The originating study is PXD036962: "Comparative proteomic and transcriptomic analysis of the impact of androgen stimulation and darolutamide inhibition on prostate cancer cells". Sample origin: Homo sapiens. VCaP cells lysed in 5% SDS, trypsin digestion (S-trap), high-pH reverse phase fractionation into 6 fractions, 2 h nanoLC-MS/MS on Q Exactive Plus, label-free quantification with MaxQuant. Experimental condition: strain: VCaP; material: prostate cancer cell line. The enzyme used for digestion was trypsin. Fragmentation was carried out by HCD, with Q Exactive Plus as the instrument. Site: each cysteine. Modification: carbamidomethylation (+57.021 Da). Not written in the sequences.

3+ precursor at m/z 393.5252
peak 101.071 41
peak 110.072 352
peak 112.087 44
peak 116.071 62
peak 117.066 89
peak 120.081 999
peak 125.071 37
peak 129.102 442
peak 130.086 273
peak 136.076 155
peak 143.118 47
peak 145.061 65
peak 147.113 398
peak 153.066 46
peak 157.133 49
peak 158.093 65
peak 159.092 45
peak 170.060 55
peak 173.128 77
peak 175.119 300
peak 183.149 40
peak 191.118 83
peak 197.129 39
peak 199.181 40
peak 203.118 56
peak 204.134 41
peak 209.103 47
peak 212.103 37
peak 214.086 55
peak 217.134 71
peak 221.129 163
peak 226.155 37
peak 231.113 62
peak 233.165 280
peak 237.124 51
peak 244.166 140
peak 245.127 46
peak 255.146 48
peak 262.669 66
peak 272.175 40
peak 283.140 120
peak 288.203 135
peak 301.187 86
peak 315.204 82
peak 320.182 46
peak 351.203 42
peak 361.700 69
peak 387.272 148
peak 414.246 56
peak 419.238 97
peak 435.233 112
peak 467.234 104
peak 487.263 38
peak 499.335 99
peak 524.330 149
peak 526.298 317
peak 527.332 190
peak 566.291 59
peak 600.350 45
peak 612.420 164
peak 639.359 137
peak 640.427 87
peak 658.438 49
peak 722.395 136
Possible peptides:
1. GSTFM(+15.99)DHVLR: 99%
Elemental formula: C50H79N15O16S; Monoisotopic mass: 1177.5550 Da; Precursor error: -1.0 ppm; Cleavages seen: 7 of 9; Observed mass: 1177.554 Da; Termini: one end was not made by the enzyme
Assignments: 175.119 -> y(1) | 288.203 -> y(2) | 387.272 -> y(3) | 524.330 -> y(4) | 262.669 -> y(4)++ | 639.359 -> y(5) | 320.182 -> y(5)++ | 467.234 -> y(7)++ | 145.061 -> b(2) | 158.093 -> y(1)-NH3 | 722.395 -> y(6)-CH4SO | 435.233 -> y(7)-CH4SO++ | 117.066 -> a(2) | 110.072 -> imm. H | 112.087 -> imm. R-NH3 | 120.081 -> imm. F